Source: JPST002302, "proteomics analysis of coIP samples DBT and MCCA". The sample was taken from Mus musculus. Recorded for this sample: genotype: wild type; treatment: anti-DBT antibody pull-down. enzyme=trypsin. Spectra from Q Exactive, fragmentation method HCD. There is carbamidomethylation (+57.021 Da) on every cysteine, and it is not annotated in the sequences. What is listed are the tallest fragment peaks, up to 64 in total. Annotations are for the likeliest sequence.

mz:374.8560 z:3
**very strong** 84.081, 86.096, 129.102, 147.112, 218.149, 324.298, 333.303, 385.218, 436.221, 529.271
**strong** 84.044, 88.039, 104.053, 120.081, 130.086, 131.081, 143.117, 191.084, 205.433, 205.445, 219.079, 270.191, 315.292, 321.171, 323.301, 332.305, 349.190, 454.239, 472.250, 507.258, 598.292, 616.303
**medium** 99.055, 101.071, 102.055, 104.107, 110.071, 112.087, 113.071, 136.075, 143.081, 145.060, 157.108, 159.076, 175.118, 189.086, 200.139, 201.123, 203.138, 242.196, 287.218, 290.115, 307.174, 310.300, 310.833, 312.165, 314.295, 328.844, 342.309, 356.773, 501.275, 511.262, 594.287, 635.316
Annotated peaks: K-NH3 immonium 84.081, y(1)-H2O 129.102, L/I immonium 86.096, y(2) 218.149, b(3) 385.218, y(4) 436.221, y(1) 147.112, b(5) 529.271, y(1)-NH3 130.086, M immonium 104.053, y(5) 507.258, b(4) 472.250, b(6)-H2O 598.292, D immonium 88.039, b(4)-H2O 454.239, internal SA-CO 131.081, y(3) 349.190, b(2) 270.191, b(6) 616.303, internal SM 219.079, internal SM-CO 191.084, R-NH3 immonium 112.087, y(6) 594.287, internal SA 159.076, internal ASM 290.115, b(5)-H2O 511.262, y(2)-H2O 200.139, a(5) 501.275, internal SG 145.060, a(2) 242.196, y(2)-NH3 201.123
Call: RLDSGSASMAK
Chance of being right: 0.99
Modifications: none | Formula: C44H79N15O17S | Precursor mass error: -3.3 ppm | Bonds covered: 9 of 10 | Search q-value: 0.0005 | Source protein: Long-chain specific acyl-CoA dehydrogenase, mitochondrial (Acadl, P51174) | Residues: 359-369 | Protein's organism: Mus musculus | Neutral mass: 1121.546 Da | Residues the ladder does not order: R1-L2